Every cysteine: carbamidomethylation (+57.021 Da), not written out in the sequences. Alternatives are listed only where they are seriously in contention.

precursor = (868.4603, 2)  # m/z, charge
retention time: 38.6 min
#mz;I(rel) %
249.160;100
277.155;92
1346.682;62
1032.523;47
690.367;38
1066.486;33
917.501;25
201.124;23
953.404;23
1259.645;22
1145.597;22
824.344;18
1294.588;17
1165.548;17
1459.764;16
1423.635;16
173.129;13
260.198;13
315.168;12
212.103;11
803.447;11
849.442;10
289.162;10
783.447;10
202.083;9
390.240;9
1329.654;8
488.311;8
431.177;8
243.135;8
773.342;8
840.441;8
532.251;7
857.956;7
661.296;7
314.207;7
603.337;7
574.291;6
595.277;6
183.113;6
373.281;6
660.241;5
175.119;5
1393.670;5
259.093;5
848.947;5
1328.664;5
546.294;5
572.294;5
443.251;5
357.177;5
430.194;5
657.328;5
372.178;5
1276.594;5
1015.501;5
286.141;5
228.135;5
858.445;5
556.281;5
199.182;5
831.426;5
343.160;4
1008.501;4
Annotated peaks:
y2 260.198
y3 373.281
y4 488.311
y5 603.337
y6 690.367
y7 803.447
y8 917.501
y9 1032.523
y10 1145.597
y11 1259.645
y12 1346.682
y13 1459.764
b2 277.155
b3 390.240
y9-NH3 1015.501
y12-H2O 1328.664
y12-NH3 1329.654
b5-NH3 574.291
a2 249.160
int(SN) 202.083
int(NL) 228.135
int(ISN) 315.168
int(NLD) 343.160
int(SNLD) 430.194
int(ISDD) 431.177
Rank 1: LYISNLDNISDDILK
Match probability: 99%
Modifications: none
Elemental formula: C77H126N18O27
Monoisotopic mass: 1734.9040 Da
Bonds covered: 12 of 14
Precursor neutral mass: 1734.906 Da
Order not shown by the fragments: L1-Y2, L14-K15
Likely co-fragmented peptide: SLIEEVLEYEQDNR (2+), giving y1 175.119, b2 201.124, y2 289.162, b3 314.207, b4 443.251, y4 532.251, b5 572.294, y7 953.404, y8 1066.486, y9 1165.548, y10 1294.588, y11 1423.635

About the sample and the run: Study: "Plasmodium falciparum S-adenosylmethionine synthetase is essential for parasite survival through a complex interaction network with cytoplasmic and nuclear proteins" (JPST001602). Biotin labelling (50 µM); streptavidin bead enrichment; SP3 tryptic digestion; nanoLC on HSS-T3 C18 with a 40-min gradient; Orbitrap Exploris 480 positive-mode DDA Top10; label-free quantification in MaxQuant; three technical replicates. Sample conditions: organism: Plasmodium falciparum; strain: NF54; extract: streptavidin pull-down of biotinylated proteins; method: nanoLC-MS/MS Orbitrap Exploris 480 DDA positive mode. Protease: trypsin. Fragmented by HCD.